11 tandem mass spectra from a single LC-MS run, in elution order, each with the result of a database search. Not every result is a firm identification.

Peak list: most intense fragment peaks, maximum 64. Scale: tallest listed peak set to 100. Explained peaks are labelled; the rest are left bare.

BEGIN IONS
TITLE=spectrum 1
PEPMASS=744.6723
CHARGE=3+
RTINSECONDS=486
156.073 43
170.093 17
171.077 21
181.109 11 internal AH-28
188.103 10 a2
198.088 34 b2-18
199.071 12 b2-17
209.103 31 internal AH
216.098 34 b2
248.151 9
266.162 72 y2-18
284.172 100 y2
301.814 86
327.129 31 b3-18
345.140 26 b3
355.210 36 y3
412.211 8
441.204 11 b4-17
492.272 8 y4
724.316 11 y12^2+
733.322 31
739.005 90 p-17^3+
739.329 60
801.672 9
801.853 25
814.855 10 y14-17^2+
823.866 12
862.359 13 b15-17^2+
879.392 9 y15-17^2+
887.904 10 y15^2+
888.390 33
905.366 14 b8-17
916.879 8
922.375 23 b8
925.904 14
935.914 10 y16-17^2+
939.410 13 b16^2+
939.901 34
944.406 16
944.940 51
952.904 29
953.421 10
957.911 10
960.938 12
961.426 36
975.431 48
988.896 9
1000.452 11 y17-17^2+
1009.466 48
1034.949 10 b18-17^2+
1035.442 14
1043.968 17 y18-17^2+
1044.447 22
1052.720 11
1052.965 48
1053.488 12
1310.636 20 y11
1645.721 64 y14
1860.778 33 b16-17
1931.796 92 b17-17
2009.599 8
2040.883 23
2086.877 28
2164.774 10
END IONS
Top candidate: QSEIETPDRYNEGQAHAHK with a sodium ion in place of a proton (+21.982 Da) (unlocalised)
Certainty: very likely, 90%
Source protein: Uncharacterized protein (SMACR_05766, A0A8S8ZQQ4)

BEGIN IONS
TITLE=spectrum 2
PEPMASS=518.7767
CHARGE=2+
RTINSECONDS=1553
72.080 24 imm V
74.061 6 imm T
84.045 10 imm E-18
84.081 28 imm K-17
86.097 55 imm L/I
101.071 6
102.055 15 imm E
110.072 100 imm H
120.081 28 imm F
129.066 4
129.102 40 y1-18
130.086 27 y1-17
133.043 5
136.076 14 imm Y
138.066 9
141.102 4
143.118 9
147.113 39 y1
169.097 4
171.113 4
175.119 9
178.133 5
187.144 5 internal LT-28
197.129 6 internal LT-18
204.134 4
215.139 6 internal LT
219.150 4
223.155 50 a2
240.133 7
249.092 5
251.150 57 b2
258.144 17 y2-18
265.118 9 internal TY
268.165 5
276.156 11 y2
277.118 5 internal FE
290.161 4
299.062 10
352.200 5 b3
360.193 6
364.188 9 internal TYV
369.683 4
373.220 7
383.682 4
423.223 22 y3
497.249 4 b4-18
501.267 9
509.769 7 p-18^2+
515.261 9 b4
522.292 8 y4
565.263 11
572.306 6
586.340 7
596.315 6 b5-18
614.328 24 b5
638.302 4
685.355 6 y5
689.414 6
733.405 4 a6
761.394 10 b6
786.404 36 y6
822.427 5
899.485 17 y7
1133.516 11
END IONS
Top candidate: HLTYVFEK
Certainty: near certain, 99%
Calculated monoisotopic mass: 1035.5389 Da
Source protein: Ubiquitin-like domain-containing protein (SMACR_06073, A0A8S8ZHF3)
Stretches of unproven order: none

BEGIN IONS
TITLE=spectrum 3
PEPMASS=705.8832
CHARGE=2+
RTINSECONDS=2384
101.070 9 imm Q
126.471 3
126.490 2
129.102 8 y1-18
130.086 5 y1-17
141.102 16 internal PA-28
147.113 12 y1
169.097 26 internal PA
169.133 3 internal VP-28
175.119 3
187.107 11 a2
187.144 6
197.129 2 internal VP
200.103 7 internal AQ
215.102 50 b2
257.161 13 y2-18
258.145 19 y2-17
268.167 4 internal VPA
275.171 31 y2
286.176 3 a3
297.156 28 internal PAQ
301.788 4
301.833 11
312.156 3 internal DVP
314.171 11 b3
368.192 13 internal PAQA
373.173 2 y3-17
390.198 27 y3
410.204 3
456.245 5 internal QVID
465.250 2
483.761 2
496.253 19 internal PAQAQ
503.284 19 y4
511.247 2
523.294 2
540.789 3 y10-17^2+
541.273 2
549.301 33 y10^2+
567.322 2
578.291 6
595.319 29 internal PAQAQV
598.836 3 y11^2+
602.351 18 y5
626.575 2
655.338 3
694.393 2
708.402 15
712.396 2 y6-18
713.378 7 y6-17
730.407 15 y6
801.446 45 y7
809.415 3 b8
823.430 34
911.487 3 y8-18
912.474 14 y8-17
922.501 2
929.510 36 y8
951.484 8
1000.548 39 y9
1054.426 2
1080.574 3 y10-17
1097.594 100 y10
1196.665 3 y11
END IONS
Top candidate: VDVPAQAQVIDQK
Certainty: near certain, 99%
Calculated monoisotopic mass: 1409.7514 Da
Source protein: SMP-30/Gluconolactonase/LRE-like region domain-containing protein (SMACR_06848, A0A8S8ZPJ0)
Stretches of unproven order: V1-D2

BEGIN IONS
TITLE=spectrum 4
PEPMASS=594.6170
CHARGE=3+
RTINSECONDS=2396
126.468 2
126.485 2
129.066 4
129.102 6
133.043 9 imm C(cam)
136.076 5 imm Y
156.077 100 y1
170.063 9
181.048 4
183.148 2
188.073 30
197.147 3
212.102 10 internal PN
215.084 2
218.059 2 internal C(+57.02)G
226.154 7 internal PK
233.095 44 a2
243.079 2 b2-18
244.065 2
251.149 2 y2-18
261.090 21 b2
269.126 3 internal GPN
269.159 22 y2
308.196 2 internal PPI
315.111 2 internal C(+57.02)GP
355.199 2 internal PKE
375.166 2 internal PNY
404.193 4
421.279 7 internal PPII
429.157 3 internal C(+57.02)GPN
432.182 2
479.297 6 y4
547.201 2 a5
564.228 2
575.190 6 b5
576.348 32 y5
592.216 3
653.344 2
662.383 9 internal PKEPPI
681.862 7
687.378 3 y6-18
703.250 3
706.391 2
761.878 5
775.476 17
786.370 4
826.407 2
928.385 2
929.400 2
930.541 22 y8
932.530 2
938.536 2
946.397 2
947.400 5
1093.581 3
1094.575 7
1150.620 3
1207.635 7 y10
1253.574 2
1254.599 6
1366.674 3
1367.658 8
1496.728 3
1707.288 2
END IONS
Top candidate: MEC(+57.02)GPNYPKEPPIIH
Certainty: near certain, 99%
Calculated monoisotopic mass: 1780.8277 Da
Source protein: UBC core domain-containing protein (SMACR_03355, A0A8S8ZEU0)
Stretches of unproven order: M1-E2, C3-P5, N6-Y7, P8-E10, P12-I13

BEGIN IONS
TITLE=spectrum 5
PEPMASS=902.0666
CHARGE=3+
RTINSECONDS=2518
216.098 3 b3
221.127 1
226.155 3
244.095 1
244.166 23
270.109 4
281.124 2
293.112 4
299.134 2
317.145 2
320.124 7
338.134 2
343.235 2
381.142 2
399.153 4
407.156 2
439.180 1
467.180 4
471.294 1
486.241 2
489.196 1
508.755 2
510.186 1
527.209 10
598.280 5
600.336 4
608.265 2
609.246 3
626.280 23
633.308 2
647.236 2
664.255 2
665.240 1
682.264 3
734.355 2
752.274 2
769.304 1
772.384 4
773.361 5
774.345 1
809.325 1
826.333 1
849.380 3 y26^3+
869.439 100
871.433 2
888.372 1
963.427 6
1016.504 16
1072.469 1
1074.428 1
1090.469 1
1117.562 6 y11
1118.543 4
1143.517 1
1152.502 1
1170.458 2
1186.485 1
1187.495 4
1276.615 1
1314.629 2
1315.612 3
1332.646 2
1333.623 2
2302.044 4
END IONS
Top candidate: SAGSPDSN(+0.98)ASMGHDKGSM(+15.99)SSPDGLGPLK
Certainty: toss-up, 45%
Other contenders: SAGSPDSNASMGHDKGSM(+15.99)SSPDGLGPLK selected as M+1 (long shot, 10%)
Either deamidation, or the instrument picked a heavier isotope.

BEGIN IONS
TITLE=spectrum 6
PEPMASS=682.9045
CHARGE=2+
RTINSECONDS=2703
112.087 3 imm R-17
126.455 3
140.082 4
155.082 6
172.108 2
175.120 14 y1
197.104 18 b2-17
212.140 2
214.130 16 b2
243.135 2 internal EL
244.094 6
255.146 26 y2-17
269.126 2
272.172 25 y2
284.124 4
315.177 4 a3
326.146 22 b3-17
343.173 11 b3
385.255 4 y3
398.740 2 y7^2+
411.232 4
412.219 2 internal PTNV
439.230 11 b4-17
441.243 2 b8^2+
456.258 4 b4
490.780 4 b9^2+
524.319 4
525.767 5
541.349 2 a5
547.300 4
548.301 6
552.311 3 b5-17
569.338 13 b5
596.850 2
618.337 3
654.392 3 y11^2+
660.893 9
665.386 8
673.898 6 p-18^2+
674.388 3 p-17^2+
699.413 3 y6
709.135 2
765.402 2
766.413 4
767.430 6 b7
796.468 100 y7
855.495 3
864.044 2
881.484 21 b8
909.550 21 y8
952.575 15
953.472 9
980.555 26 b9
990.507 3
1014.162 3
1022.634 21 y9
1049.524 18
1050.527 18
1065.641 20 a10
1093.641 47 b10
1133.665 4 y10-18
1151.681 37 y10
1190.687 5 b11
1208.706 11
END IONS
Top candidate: GRELLPTNVIPR
Certainty: near certain, 99%
Calculated monoisotopic mass: 1363.7936 Da
Source protein: Aminopeptidase (SMACR_00380, A0A8S8ZP02)
Stretches of unproven order: none

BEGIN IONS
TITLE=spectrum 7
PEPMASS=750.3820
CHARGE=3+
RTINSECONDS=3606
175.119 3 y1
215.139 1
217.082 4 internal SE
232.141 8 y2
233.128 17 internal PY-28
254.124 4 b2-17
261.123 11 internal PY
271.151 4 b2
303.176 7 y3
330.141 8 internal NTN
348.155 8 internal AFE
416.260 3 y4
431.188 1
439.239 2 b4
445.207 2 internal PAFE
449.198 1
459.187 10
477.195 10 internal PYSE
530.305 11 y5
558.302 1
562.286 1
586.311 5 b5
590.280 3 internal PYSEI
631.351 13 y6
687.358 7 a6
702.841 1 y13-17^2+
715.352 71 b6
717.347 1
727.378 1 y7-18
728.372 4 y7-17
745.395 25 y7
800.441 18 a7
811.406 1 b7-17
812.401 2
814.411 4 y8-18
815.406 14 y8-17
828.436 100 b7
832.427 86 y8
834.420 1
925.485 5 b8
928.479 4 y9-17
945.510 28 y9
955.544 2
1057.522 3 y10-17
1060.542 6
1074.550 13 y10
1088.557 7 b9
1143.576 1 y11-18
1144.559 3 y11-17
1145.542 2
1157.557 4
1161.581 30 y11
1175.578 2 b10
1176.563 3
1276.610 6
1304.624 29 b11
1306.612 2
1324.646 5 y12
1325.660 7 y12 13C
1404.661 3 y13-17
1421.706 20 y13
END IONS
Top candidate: NRPAFEIPYSEISNTNLAGR
Certainty: near certain, 99%
Calculated monoisotopic mass: 2248.1236 Da
Source protein: FACT complex subunit POB3 (SMACR_02295, A0A8S8ZKF7)
Stretches of unproven order: N1-R2, P3-A4

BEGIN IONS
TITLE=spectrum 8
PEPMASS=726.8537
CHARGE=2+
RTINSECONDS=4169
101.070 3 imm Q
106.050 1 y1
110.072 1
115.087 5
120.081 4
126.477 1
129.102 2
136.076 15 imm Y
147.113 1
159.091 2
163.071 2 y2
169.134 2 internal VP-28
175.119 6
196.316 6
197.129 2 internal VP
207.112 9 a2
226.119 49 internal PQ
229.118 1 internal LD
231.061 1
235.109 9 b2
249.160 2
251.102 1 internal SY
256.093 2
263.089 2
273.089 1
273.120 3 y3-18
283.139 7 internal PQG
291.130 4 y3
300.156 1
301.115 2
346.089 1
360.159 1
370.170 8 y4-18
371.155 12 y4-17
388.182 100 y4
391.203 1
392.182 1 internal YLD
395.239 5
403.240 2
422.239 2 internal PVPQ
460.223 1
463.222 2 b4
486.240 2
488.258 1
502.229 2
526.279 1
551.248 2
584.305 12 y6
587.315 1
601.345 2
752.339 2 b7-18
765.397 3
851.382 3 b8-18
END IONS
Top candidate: AYLDSYGVPVPQGS
Certainty: near certain, 99%
Calculated monoisotopic mass: 1451.6933 Da
Source protein: MSC1 protein (SMACR_07332, A0A8S8ZCX6)
Stretches of unproven order: A1-Y2, L3-D4, S5-V8, P9-V10

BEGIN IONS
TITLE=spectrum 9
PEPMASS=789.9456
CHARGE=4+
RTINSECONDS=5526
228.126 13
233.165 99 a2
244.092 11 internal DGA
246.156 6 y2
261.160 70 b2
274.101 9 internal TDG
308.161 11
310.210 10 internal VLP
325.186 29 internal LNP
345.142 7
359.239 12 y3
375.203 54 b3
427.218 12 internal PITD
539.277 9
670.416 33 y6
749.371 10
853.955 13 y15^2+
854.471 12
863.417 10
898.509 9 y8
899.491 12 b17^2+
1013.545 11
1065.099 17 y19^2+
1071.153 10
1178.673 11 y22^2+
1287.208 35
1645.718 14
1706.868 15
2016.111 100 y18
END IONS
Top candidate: FLNPITDGAVLPVLHLN(-17.03)GYKINNPTILAR
Certainty: long shot, 35%

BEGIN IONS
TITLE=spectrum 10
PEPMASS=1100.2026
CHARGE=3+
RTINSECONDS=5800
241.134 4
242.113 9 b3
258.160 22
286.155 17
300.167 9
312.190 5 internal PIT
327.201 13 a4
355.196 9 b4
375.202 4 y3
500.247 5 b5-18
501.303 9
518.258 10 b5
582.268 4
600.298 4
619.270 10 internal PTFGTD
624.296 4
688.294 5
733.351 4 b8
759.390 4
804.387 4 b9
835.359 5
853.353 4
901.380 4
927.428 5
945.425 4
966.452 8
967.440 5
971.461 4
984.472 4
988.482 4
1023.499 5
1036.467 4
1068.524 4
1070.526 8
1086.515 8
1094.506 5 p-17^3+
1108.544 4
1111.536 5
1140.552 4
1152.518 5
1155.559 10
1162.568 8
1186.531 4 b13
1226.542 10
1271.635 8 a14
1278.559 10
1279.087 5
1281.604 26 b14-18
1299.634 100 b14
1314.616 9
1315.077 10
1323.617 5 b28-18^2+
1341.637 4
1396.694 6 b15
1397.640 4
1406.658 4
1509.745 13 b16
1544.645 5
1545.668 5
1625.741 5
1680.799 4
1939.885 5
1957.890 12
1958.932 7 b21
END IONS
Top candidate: SGPIYSGAAGHTSLPITSSSSPTFGTDSFLWVA
Certainty: very likely, 90%
Calculated monoisotopic mass: 3297.5830 Da
Source protein: Beta-lactamase-related domain-containing protein (SMACR_05655, A0A8S8ZLG5)
Stretches of unproven order: S1-P3, S6-A8, G10-S13, T17-S21, P22-L30, W31-A33

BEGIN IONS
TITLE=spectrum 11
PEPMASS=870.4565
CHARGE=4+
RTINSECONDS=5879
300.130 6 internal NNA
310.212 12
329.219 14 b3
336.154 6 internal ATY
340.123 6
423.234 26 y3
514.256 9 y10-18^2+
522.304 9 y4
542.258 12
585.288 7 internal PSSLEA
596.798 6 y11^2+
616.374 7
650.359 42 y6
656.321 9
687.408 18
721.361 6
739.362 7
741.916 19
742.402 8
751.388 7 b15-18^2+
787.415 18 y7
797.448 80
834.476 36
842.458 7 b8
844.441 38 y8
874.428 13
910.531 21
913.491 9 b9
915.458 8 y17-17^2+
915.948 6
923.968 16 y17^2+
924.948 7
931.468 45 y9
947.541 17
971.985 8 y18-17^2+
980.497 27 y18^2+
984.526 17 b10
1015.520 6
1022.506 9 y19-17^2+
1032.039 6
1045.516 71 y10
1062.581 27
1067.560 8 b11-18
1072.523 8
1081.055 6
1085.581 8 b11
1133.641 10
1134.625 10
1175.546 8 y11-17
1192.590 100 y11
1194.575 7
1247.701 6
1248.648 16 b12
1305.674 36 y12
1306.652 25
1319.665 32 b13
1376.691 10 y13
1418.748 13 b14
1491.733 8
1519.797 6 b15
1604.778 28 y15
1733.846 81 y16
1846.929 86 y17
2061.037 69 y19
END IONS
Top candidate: SKLPSSLEAATYAVTLLENNALFNSGHGAVFTR
Certainty: near certain, 99%
Calculated monoisotopic mass: 3477.7892 Da
Source protein: L-asparaginase (SMACR_03341, A0A8S8ZIP1)
Stretches of unproven order: S1-L3, P4-E8, G28-A29, F31-R33

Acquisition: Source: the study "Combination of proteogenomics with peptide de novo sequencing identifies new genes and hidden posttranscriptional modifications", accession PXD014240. The sample under study is from Sordaria macrospora. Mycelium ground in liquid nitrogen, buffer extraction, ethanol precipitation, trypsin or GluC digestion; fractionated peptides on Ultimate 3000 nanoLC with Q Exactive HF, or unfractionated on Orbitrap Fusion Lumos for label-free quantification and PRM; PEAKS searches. Experimental condition: strain: R19027 (wild type); genotype: wild type; genome: PRJNA391581; material: mycelium; time: 7 days; medium: BMM liquid medium; method: trypsin digestion, pH 8. The peptides result from digestion with trypsin.